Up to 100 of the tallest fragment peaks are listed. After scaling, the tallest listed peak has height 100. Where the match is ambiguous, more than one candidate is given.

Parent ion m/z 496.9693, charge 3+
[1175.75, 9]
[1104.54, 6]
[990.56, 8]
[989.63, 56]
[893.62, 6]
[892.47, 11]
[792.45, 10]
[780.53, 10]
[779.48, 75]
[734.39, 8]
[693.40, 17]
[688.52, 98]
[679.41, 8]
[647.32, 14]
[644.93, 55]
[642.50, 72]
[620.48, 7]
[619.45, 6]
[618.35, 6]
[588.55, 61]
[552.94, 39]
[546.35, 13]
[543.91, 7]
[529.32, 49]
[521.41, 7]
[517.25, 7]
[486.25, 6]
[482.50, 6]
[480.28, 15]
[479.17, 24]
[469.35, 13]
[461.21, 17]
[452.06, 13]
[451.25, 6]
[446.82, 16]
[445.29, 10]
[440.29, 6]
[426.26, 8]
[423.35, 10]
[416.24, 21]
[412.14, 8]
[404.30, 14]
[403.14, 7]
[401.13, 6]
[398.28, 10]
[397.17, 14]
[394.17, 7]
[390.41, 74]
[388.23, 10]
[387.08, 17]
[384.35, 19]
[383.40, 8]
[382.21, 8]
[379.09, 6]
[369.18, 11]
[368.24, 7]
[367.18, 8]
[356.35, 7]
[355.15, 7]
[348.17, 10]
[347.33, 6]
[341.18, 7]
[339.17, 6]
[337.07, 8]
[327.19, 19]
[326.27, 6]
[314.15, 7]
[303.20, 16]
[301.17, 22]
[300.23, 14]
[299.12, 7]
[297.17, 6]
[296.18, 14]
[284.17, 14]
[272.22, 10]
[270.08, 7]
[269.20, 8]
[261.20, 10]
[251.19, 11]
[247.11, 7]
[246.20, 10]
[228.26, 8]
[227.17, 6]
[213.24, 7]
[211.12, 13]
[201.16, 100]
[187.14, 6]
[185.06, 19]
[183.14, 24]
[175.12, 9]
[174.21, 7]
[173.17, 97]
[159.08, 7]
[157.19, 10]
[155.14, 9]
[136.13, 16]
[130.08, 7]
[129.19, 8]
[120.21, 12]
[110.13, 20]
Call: ISLADPLHLILGAR - 0.65; else ISLADPLHLIIGAR - 0.35
The sequence fits with Ile and with Leu.
Identified fragments (first sequence):
m/z 175.12: y1+
m/z 246.20: y2+
m/z 303.20: y3+
m/z 416.24: y4+
m/z 529.32: y5+
m/z 642.50: y6+
m/z 779.48: y7+
m/z 390.41: y7++
m/z 892.47: y8+
m/z 446.82: y8++
m/z 989.63: y9+
m/z 1104.54: y10+
m/z 552.94: y10++
m/z 369.18: y10+++
m/z 1175.75: y11+
m/z 588.55: y11++
m/z 644.93: y12++
m/z 688.52: y13++
m/z 201.16: b2+
m/z 314.15: b3+
m/z 679.41: y13-H2O++
m/z 183.14: b2-H2O+
m/z 296.18: b3-H2O+
m/z 367.18: b4-H2O+
m/z 173.17: a2+
m/z 110.13: H immonium
m/z 780.53: y7+ iso1
m/z 893.62: y8+ iso1
m/z 990.56: y9+ iso1

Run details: Proteins were proteolysed with trypsin. MS/MS acquired on Orbitrap Fusion Lumos. Fragment masses are of low resolution, good to about 0.5 m/z.